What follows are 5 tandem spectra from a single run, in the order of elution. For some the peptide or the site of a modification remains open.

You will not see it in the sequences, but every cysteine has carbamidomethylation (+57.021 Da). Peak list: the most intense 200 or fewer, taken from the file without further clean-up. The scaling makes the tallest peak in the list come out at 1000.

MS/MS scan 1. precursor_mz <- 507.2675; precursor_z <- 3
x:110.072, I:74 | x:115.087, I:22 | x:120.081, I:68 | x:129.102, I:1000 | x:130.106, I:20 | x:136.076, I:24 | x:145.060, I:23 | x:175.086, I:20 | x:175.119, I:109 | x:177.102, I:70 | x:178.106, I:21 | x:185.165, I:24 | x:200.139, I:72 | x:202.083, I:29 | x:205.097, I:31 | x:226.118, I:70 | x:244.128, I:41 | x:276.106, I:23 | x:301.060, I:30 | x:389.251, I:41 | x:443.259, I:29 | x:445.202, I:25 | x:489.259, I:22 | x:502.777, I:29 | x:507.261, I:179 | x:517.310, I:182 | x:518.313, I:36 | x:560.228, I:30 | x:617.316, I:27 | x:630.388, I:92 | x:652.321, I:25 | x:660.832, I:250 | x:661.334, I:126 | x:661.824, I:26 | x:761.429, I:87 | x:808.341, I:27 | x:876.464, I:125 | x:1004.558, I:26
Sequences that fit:
  AKSGGDKDMIQTLR | 99%
Modifications: none
Monoisotopic mass: 1518.7824 Da
Bonds covered: 9 of 13
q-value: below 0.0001
Observed mass: 1518.781 Da
Explained peaks: 175.12 y1 +R, 389.25 y3 +TL, 517.31 y4 +Q, 630.39 y5 +I, 761.43 y6 +M, 876.46 y7 +D, 1004.56 y8 +K, 502.78 y8(2+), 617.32 y11(2+) +GGD, 660.83 y12(2+) +S, 200.14 b2 +AK, 652.32 y12-NH3(2+), 202.08 internal-SGG, 518.31 y4 iso1, 661.33 y12(2+) iso1

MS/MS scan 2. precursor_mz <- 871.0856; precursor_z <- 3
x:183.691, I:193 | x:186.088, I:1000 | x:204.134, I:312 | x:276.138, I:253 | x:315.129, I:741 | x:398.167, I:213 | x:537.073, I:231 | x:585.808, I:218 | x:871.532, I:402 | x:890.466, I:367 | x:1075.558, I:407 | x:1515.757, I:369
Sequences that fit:
  NAETYEIM[+15.9949]KPEDVGQGATNLVMGK | 90%
Modifications: oxidation on M8
Monoisotopic mass: 2610.2306 Da
Bonds covered: 6 of 23
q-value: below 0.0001
Observed mass: 2610.235 Da
Explained peaks: 204.13 y2 +GK, 890.47 y9, 1075.56 y11 +GQ, 1515.76 y15, 186.09 b2 +NA, 315.13 b3 +E, 398.17 b4-H2O, 276.14 internal-M[+15.9949]K

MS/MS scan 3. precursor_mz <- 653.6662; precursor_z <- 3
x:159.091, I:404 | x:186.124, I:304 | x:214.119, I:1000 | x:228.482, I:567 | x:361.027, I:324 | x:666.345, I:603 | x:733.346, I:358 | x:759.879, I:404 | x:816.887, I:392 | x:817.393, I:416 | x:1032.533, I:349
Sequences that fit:
  GGVIDWGELSLVEEKGDR | 90%
Modifications: none
Monoisotopic mass: 1957.9745 Da
Bonds covered: 5 of 17
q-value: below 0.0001
Observed mass: 1957.977 Da
Explained peaks: 733.35 y6, 1032.53 y9 +SLV, 666.35 y12(2+) +GEL, 816.89 y14(2+) +DW, 214.12 b3 +GGV, 186.12 a3, 159.09 imm W, 817.39 y14(2+) iso1

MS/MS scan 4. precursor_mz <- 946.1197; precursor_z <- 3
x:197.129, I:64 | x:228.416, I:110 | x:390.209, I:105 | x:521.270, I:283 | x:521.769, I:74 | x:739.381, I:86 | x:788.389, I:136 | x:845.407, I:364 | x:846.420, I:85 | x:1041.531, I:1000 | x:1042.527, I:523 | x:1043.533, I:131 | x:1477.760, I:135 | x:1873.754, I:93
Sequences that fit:
  VGNSEEFYLGPETMAGLPVGPSVDTGGR | 60%
Observed mass: 2835.337 Da
Explained peaks: 390.21 y4, 788.39 y8, 845.41 y9 +G, 1041.53 y11 +PV, 521.27 y11(2+), 197.13 internal-PV, 521.77 y11(2+) iso1, 1042.53 y11 iso1, 1043.53 y11 iso2

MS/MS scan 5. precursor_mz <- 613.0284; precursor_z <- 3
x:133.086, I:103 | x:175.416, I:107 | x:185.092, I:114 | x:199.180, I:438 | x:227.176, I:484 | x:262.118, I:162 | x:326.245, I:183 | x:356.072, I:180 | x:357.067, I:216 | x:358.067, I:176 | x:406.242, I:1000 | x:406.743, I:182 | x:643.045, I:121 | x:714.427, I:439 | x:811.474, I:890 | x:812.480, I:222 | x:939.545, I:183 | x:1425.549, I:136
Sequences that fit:
  LLVVAGTPFGAPGAANLLR | 90%
Modifications: none
Monoisotopic mass: 1836.0622 Da
Bonds covered: 5 of 18
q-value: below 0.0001
Observed mass: 1836.063 Da
Explained peaks: 714.43 y7, 811.47 y8 +P, 406.24 y8(2+), 939.55 y10 +GA, 227.18 b2 +LL, 326.25 b3 +V, 199.18 a2, 406.74 y8(2+) iso1, 812.48 y8 iso1

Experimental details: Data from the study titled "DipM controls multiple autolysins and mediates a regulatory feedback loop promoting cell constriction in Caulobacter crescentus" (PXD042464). Sample from Caulobacter vibrioides. The sample: strain: NA1000 derivative; material: cells; extract: anti-FLAG co-immunoprecipitation after formaldehyde crosslinking. For digestion, trypsin was used. MS2 spectra: HCD, acquired on Q Exactive Plus.